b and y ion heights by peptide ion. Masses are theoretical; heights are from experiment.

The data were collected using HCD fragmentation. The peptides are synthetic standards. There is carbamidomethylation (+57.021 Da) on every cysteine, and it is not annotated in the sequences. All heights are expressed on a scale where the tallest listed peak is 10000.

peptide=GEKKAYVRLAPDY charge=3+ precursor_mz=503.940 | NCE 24
182.0812 4600 y1
297.1081 500 y2
394.1609 1000 y3
443.2613 100 b4
466.7693 200 b8++
514.2984 100 b5
523.3113 200 b9++
558.8298 4199 b10++
607.3562 700 b11++
664.8697 10000 b12++

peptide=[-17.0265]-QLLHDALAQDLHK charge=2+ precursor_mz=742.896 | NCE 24
147.1128 1300 y1
284.1717 5000 y2
397.2558 5601 y3
475.2664 5801 b4
512.2827 1700 y4
544.7722 200 b10++
574.2964 10000 y10++
590.2933 5801 b5
630.8384 2500 y11++
640.3413 2200 y5
661.3304 5098 b6
669.8437 7700 b12++
711.3784 5898 y6
774.4145 4800 b7
824.4625 2800 y7
845.4516 2000 b8
895.4996 3701 y8
973.5101 1000 b9
1010.5266 4600 y9
1088.5371 3899 b10
1147.5854 500 y10
1201.6212 3000 b11
1338.6801 700 b12

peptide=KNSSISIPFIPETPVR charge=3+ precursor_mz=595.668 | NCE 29
175.1190 400 y1
349.6952 4199 y6++
406.2372 300 y7++
414.2347 1000 b8++
472.2878 1100 y4
528.2979 500 y9++
601.3304 400 y5
617.3253 400 b6
698.3832 10000 y6
730.4094 2900 b7
811.4672 400 y7
958.5356 300 y8
974.5306 2900 b9
1055.5884 1000 y9
1087.6146 400 b10

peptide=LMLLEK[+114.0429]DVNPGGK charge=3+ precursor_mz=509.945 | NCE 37
147.1128 600 y1
204.1343 1200 y2
245.1318 3799 b2
261.1557 1700 y3
358.2085 10000 y4
464.7460 500 y8++
472.2514 2600 y5
528.7916 400 b8++
529.2673 300 y9++
571.3198 1500 y6
585.8130 600 b9++
642.3513 100 y11++
686.3468 2900 y7
928.4847 1400 y8
1056.5758 100 b8
1057.5272 1200 y9
1170.6113 500 y10

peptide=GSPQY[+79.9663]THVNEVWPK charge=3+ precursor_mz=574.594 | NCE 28
145.0608 2500 b2
147.1128 2500 y1
244.1656 10000 y2
430.2449 2001 y3
529.3133 1000 y4
658.3559 1000 y5
676.8054 3501 y10++
740.8347 2001 y11++
772.3988 3501 y6
789.3610 7503 y12++
871.4672 1500 y7

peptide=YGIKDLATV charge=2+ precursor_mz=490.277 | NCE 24
118.0863 4299 y1
219.1339 6299 y2
221.0921 800 b2
289.1526 100 b5++
290.1711 300 y3
334.1761 300 b3
381.2133 500 b7++
431.7371 2500 b8++
462.2711 100 b4
577.2980 400 b5
646.3770 900 y6
690.3821 1100 b6
759.4611 800 y7
761.4192 10000 b7
816.4825 1300 y8
862.4669 7700 b8

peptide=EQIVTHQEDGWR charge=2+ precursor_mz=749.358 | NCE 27
175.1190 1053 y1
258.1085 6841 b2
371.1925 4211 b3
418.2197 5264 y3
464.2070 1578 y7++
470.2609 1053 b4
514.7308 2106 y8++
533.2466 1053 y4
564.2651 2106 y9++
571.3086 526 b5
620.8071 3157 y10++
662.2892 1578 y5
684.8364 1053 y11++
708.3675 1053 b6
790.3478 3684 y6
836.4261 1053 b7
927.4067 5264 y7
1028.4545 10000 y8
1080.4956 1578 b9
1127.5228 5791 y9
1240.6069 2632 y10

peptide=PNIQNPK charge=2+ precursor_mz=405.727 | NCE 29
147.1128 2200 y1
212.1030 5601 b2
244.1656 4099 y2
325.1870 700 b3
358.2085 2700 y3
486.2671 2900 y4
599.3511 4700 y5
713.3940 10000 y6

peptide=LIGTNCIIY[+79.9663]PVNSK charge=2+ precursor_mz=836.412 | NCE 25
147.1128 800 y1
227.1754 800 b2
234.1448 500 y2
284.1969 500 b3
348.1878 1500 y3
385.2445 800 b4
544.3090 7998 y5
659.3181 1500 b6
723.3284 3401 y12++
772.4022 1000 b7
779.8704 2100 y13++
787.3386 7402 y6
885.4863 600 b8
900.4227 10000 y7
1013.5067 4800 y8
1173.5374 3401 y9
1287.5803 1700 y10
1445.6494 2100 y12